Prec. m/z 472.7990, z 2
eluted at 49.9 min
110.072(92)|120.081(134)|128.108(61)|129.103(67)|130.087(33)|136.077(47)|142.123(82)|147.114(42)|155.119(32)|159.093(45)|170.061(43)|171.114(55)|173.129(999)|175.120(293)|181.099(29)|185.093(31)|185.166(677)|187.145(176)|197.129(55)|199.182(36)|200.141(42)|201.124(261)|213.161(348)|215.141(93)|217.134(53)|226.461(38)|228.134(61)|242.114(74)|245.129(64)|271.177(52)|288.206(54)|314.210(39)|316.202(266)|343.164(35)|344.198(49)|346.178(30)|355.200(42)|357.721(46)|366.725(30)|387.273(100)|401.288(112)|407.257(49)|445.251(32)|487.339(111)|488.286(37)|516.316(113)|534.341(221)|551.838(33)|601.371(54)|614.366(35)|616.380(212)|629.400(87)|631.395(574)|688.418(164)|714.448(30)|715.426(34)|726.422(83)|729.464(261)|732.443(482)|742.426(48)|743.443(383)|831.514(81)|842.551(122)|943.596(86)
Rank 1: LVTPFVLR
Assignment confidence: 0.99
PTMs: none; Theoretical neutral mass: 943.5855 Da; Mass error: -2.2 ppm; Backbone bonds with an ion: 7 of 7; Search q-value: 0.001; Residues whose order the peaks leave open: none
Annotation: 173.13 internal VT-CO | 185.17 a2 | 631.40 y5 | 732.44 y6 | 213.16 b2 | 175.12 y1 | 316.20 y5 2+ | 201.12 internal VT | 534.34 y4 | 120.08 imm F | 387.27 y3 | 831.51 y7 | 245.13 internal PF | 288.21 y2 | 217.13 internal PF-CO | 271.18 y2-NH3 | 407.26 y7-H2O 2+ | 344.20 internal PFV | 357.72 y6-H2O 2+ | 314.21 b3 | 614.37 y5-NH3 | 346.18 internal TPF | 366.73 y6 2+
Probably mixed in: ITVGTTILEALRK (3+, m/z 472.29): 147.11 y1 | 215.14 b2 | 487.34 y4 | 616.38 y5 | 729.46 y6 | 842.55 y7 | 943.60 y8

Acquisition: The digestion used trypsin. Frag. method: HCD.